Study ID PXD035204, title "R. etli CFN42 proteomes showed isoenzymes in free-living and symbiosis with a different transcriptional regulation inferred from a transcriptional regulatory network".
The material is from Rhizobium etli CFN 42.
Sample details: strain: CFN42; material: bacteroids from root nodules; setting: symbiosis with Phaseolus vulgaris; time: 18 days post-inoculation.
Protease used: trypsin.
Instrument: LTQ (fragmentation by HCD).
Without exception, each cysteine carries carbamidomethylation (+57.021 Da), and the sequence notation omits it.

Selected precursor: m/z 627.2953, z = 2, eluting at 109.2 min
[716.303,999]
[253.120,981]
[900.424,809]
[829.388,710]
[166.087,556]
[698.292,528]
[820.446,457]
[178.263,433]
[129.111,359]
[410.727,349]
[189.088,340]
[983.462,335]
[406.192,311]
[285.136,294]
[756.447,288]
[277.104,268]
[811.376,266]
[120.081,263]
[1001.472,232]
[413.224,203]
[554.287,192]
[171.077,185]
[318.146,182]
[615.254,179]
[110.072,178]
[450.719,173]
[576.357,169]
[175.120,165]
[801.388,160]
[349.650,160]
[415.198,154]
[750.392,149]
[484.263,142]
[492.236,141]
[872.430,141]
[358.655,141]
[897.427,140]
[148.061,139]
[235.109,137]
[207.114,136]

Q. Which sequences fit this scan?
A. HFAGSDTLATSF 0.99

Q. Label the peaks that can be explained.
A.
* 110.072 = H immonium
* 120.081 = F immonium
* 166.087 = y1
* 171.077 = internal TS-H2O
* 189.088 = internal TS
* 235.109 = y2-H2O
* 253.120 = y2
* 285.136 = b2
* 349.650 = b7-H2O++
* 358.655 = b7++
* 406.192 = b8-H2O++
* 415.198 = b8++
* 450.719 = b9++
* 492.236 = b10-H2O++
* 615.254 = b6
* 698.292 = b7-H2O
* 716.303 = b7
* 801.388 = a8
* 811.376 = b8-H2O
* 829.388 = b8
* 872.430 = a9
* 900.424 = b9
* 983.462 = b10-H2O
* 1001.472 = b10